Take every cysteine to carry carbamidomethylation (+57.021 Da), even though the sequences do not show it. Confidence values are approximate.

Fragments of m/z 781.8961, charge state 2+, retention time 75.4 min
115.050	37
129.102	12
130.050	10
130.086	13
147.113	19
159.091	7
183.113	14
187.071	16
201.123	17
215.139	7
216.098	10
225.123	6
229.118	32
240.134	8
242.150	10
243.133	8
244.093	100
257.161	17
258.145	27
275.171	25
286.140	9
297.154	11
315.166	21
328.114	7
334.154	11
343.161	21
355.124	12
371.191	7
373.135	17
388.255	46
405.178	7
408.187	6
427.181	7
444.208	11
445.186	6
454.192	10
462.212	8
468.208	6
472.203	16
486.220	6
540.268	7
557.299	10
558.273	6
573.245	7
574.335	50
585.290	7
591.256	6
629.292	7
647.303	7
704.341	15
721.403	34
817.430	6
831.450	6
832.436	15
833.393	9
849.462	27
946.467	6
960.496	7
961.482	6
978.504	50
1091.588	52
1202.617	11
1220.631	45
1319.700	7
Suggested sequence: GGEVELEQFWLQK (prob. 99%)
PTMs: none
Molecular formula: C72H107N17O22
Error: -0.0 ppm
Intensity explained: 81%
Protein: Uncharacterized protein (PBR_0667, D8DZR0)
Residues: 128-140
Observed mass: 1561.778 Da
Matched peaks: b3 at 244.093, y8 at 1091.588, y7 at 978.504, y4 at 574.335, y3 at 388.255, y9 at 1220.631, b2 at 115.050, y5 at 721.403, internal-EV at 229.118, y6 at 849.462, y2-NH3 at 258.145, y2 at 275.171, b4 at 343.161, a4 at 315.166, y1 at 147.113, y2-H2O at 257.161, internal-EV-CO at 201.123, internal-GE at 187.071, b5 at 472.203, y6-NH3 at 832.436, y1-NH3 at 130.086, y1-H2O at 129.102, internal-FW at 334.154, a5 at 444.208, y9-H2O at 1202.617, internal-LQ at 242.150, b5-H2O at 454.192, a3 at 216.098, internal-GEV at 286.140, internal-QFW at 462.212, internal-EL at 243.133, internal-LEQ at 371.191, y10 at 1319.700, imm. W at 159.091, internal-EQF at 405.178, y7-H2O at 960.496, b6 at 585.290, internal-EL-CO at 215.139, internal-EL-H2O at 225.123, y7-NH3 at 961.482, internal-EQFW at 591.256

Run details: The origin of the sample is Segatella baroniae B14. Sample details: strain: B14; material: cells; medium: M2-B. Proteins were digested with trypsin. Spectra from Q Exactive HF, fragmentation method HCD.